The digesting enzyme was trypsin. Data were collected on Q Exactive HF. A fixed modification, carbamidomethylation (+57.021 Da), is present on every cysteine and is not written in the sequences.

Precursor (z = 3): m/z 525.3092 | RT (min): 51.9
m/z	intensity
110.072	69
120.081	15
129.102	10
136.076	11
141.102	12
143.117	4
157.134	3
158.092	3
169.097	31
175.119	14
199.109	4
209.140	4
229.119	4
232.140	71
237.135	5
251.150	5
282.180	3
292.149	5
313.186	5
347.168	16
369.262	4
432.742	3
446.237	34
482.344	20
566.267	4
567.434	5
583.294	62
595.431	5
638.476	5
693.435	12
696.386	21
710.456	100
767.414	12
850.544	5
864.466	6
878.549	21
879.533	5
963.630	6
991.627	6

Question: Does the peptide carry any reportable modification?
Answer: No, none to report.

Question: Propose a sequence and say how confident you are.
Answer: RLVLIDPAIHVDGR, 99%

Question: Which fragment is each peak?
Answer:
| m/z | ion |
|---|---|
| 175.12 | y1 |
| 232.14 | y2 |
| 347.17 | y3 |
| 446.24 | y4 |
| 583.29 | y5 |
| 292.15 | y5^2 |
| 696.39 | y6 |
| 767.41 | y7 |
| 864.47 | y8 |
| 432.74 | y8^2 |
| 369.26 | b3 |
| 482.34 | b4 |
| 595.43 | b5 |
| 710.46 | b6 |
| 878.55 | b8 |
| 991.63 | b9 |
| 158.09 | y1-NH3 |
| 566.27 | y5-NH3 |
| 693.44 | b6-NH3 |
| 567.43 | a5 |
| 963.63 | a9 |
| 141.10 | int PA-CO |
| 169.10 | int PA |
| 209.14 | int HV-CO |
| 229.12 | int ID |
| 237.14 | int HV |
| 251.15 | int IH |
| 282.18 | int PAI |
| 110.07 | Imm-H |

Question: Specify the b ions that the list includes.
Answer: b3, b4, b5, b6, b8 and b9.